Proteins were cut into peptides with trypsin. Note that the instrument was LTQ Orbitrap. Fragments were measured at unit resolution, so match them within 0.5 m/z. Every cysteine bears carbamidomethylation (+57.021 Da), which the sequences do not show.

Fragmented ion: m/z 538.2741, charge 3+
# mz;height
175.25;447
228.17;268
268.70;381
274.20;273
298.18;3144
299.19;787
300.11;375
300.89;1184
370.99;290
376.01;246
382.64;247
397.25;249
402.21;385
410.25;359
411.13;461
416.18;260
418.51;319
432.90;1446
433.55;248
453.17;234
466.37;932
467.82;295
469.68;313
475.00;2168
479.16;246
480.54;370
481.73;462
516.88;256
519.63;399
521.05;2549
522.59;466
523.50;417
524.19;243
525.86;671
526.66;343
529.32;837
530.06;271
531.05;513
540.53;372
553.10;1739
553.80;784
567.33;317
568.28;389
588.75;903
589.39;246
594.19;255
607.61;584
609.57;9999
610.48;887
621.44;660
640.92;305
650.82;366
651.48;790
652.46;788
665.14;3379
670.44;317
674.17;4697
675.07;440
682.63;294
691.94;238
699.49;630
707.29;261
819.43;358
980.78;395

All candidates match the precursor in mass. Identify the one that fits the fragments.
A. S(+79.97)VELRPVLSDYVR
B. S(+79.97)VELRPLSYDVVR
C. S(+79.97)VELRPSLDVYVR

Answer C: S(+79.97)VELRPSLDVYVR.

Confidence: 0.99
Identified fragments:
175.25	y1
274.20	y2
298.18	b3-H3PO4
411.13	b4-H3PO4
432.90	b8-H3PO4++
475.00	y8++
553.10	y9++
567.33	b5-H3PO4
588.75	b10++
609.57	y10++
621.44	b11-H3PO4++
651.48	y5
665.14	b5 or y11-H2O++
674.17	y11++